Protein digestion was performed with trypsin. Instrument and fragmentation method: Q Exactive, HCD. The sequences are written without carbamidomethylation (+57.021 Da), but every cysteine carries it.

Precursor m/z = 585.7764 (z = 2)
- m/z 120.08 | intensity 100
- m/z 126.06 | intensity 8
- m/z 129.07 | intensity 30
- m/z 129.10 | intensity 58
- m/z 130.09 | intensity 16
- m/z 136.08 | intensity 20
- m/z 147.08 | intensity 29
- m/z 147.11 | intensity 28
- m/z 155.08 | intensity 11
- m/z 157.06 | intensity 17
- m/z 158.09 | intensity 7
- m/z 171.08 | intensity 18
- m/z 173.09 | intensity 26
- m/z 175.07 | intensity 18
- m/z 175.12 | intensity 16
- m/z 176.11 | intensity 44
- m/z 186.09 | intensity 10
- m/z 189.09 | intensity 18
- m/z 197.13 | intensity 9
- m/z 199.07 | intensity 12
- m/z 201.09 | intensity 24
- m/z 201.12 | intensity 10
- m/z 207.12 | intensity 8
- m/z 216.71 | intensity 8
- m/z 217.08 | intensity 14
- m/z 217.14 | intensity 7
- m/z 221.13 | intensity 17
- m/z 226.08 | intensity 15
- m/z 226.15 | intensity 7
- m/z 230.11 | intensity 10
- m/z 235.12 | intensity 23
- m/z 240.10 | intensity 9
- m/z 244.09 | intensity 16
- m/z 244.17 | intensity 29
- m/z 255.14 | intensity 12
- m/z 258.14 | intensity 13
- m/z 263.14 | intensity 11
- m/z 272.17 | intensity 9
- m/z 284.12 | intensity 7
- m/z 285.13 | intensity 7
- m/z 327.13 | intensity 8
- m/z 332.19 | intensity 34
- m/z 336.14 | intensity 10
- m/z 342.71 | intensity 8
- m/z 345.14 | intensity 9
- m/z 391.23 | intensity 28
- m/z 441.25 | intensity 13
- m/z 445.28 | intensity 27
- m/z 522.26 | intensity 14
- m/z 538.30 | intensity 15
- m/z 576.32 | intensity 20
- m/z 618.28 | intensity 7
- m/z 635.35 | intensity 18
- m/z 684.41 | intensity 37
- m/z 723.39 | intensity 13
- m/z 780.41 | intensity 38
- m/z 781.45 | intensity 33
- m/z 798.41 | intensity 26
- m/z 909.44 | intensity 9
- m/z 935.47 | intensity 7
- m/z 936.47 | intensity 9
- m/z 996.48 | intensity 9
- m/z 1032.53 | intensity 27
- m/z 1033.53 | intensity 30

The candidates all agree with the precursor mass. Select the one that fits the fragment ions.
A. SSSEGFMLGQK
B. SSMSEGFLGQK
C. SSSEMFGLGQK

Answer: A

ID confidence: firm, 99%
Fragment ions: imm. F at 120.08, y1-H2O at 129.10, y1-NH3 at 130.09, a2 at 147.08, y1 at 147.11, b2-H2O at 157.06, b2 at 175.07, b3-H2O at 244.09, y2-NH3 at 258.14, y3 at 332.19, internal GFM at 336.14, y4 at 445.28, y5 at 576.32, y6 at 723.39, y7 at 780.41, y8 at 909.44, y9 at 996.48